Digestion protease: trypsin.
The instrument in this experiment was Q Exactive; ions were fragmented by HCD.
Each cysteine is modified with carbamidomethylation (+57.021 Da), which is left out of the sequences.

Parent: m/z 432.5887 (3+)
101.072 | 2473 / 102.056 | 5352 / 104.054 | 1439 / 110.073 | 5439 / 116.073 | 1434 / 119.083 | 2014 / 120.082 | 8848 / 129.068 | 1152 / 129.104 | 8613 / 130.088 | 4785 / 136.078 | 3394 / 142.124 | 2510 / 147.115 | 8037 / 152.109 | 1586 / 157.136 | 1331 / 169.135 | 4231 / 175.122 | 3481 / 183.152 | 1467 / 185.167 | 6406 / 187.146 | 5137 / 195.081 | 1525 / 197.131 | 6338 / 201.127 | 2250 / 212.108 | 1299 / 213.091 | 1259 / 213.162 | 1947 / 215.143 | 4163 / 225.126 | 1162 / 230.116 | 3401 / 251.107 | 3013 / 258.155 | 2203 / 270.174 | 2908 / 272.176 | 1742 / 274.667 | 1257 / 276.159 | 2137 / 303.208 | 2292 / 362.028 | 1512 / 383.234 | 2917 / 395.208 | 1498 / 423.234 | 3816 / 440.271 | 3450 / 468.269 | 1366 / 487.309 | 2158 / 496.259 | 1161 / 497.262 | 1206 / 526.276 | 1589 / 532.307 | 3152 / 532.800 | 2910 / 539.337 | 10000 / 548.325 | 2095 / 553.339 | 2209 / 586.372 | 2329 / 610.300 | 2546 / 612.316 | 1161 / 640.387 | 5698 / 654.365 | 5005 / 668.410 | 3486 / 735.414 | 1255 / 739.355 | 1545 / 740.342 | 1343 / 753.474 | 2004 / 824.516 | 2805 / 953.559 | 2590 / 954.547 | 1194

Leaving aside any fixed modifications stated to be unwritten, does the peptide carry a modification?
None.

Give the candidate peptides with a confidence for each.
LTQEALSIHGVK (prob. 0.99)

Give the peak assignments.
147.115 y1, 303.208 y3, 152.109 y3^2+, 440.271 y4, 640.387 y6, 753.474 y7, 824.516 y8, 953.559 y9, 215.143 b2, 129.104 y1-H2O, 130.088 y1-NH3, 532.307 y10-H2O^2+, 532.800 y10-NH3^2+, 197.131 b2-H2O, 187.146 a2, 395.208 internal SIHG, 101.072 imm. Q, 102.056 imm. E, 110.073 imm. H

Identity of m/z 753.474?
m/z 753.474, ion y7, the last 7 residues (LSIHGVK), charge 1+.

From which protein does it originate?
Delta-1-pyrroline-5-carboxylate synthase (ALDH18A1, P54886), residues 519 to 530.

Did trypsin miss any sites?
None.